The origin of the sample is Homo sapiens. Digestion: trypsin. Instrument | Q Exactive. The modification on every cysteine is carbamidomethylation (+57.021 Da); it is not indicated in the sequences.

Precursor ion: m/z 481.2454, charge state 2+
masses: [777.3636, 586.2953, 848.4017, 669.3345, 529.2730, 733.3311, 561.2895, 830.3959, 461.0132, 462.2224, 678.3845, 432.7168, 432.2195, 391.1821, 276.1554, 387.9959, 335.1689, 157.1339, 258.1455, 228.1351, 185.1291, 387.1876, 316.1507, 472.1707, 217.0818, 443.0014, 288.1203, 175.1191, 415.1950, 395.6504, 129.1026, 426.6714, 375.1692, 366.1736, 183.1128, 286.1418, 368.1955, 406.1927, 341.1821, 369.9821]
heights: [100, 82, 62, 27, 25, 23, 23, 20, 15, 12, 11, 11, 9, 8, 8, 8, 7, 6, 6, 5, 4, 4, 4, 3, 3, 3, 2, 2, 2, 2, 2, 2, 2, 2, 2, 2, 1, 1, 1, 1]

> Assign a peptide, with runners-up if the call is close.
IASEVADEK
Estimated confidence: 99%

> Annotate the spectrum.
129.1026 -> y1-H2O, 157.1339 -> a2, 185.1291 -> b2, 217.0818 -> int SE, 258.1455 -> y2-H2O, 276.1554 -> y2, 286.1418 -> int VAD, 288.1203 -> int ASE, 316.1507 -> int SEV, 387.1876 -> int ASEV, 391.1821 -> y3, 462.2224 -> y4, 561.2895 -> y5, 777.3636 -> y7, 830.3959 -> y8-H2O, 848.4017 -> y8

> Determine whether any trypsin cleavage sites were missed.
No missed sites.